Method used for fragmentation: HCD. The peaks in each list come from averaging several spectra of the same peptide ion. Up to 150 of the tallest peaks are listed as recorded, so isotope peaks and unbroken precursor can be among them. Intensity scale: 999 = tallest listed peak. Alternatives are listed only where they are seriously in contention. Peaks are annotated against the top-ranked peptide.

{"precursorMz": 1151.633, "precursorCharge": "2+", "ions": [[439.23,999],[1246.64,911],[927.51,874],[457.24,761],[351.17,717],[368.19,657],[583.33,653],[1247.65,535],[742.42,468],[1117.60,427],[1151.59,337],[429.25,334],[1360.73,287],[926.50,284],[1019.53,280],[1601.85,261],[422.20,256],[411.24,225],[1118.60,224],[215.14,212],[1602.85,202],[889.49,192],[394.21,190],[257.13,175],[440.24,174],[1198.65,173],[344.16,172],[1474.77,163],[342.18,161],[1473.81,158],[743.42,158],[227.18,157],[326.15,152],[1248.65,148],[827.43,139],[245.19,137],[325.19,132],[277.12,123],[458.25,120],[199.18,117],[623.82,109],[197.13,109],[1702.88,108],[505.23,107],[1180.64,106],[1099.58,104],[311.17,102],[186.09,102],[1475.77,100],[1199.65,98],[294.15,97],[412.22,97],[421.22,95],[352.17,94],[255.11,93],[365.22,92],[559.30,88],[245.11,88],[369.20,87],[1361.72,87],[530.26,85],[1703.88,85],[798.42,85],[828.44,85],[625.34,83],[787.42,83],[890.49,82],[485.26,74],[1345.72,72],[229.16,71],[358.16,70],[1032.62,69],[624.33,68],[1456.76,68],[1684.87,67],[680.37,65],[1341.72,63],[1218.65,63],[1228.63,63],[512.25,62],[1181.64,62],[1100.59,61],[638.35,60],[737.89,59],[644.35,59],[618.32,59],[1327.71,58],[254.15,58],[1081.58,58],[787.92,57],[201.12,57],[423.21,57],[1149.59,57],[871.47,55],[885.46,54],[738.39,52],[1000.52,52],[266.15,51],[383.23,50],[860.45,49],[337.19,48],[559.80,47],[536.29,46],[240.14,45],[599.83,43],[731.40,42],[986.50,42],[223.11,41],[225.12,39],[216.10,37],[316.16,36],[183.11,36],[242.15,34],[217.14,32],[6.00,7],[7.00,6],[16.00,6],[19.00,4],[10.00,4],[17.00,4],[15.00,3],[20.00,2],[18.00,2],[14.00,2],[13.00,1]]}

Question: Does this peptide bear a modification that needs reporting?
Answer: No, none to report.

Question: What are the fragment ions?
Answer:
b3: 186.09
int(GAS): 216.10
y2-H2O: 227.18
y2: 245.19
b4: 257.13
a5: 316.16
b5-H2O: 326.15
int(PPF): 342.18
b5: 344.16
int(EVE): 358.16
a6: 429.25
b6-H2O: 439.23
b6-H2O M+1: 440.24
b6: 457.24
b6 M+1: 458.25
int(ELLE): 485.26
int(FEVE): 505.23
int(PPFST): 530.26
b7-H2O: 536.29
b9: 798.42
b10: 885.46
b11: 986.50
b12-H2O: 1081.58
b12: 1099.58
b12 M+1: 1100.59
b13-H2O: 1180.64
b13-H2O M+1: 1181.64
b13: 1198.65
b13 M+1: 1199.65
b14-H2O: 1327.71
b14: 1345.72
b15-H2O: 1456.76
b15: 1474.77
b15 M+1: 1475.77
b17-H2O: 1684.87
b17: 1702.88
b17 M+1: 1703.88

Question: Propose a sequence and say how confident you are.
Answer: GAGASIPPFSTLVFEVELLEIL (confidence 99%)

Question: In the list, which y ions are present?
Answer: y2.